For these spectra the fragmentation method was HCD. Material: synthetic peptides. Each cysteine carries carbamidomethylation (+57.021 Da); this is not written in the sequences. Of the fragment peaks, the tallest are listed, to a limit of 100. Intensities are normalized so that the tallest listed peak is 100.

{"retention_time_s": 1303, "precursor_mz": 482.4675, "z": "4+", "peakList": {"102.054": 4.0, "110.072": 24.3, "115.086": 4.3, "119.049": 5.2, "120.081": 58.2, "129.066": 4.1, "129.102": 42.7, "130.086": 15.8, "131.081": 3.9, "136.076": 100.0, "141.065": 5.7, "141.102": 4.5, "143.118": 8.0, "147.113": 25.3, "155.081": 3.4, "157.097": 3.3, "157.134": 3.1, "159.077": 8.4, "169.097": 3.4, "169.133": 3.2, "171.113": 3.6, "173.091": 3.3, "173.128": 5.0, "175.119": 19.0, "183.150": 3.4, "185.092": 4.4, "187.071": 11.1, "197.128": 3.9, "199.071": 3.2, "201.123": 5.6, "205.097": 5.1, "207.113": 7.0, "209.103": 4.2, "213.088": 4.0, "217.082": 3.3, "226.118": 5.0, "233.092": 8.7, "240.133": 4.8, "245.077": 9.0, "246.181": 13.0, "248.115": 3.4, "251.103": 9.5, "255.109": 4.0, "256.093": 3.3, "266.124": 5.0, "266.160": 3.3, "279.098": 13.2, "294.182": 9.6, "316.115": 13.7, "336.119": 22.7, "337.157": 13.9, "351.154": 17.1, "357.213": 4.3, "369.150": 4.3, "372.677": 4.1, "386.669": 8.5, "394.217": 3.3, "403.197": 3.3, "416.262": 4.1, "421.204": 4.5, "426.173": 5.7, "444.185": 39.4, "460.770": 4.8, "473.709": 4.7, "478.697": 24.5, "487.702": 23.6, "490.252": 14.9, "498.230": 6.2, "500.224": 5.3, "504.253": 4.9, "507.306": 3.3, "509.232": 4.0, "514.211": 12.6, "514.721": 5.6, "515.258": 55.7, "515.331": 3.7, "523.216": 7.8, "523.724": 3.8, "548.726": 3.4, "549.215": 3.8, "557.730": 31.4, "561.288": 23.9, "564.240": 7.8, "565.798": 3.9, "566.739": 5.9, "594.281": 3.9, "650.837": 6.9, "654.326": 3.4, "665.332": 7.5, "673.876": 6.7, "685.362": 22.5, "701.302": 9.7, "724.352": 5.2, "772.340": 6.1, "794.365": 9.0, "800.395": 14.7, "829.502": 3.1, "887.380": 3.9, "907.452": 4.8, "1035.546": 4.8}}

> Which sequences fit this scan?
YREDHADSASAYADEVK (confidence 0.99)

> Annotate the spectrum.
102.05 -> E immonium, 110.07 -> H immonium, 129.10 -> y1-H2O, 130.09 -> y1-NH3, 131.08 -> internal SA-CO, 136.08 -> Y immonium, 141.07 -> internal SA-H2O, 147.11 -> y1, 159.08 -> internal SA, 187.07 -> internal AD, 209.10 -> internal HA, 217.08 -> internal ED-CO, 245.08 -> internal ED, 246.18 -> y2, 316.12 -> internal ADE, 351.15 -> b5^2, 357.21 -> y3-H2O, 386.67 -> b6^2, 444.19 -> b7^2, 478.70 -> b8-H2O^2, 487.70 -> b8^2, 490.25 -> y4, 514.21 -> b9-H2O^2, 523.22 -> b9^2, 557.73 -> b10-H2O^2, 561.29 -> y5, 564.24 -> b4, 566.74 -> b10^2, 701.30 -> b5, 724.35 -> y6, 772.34 -> b6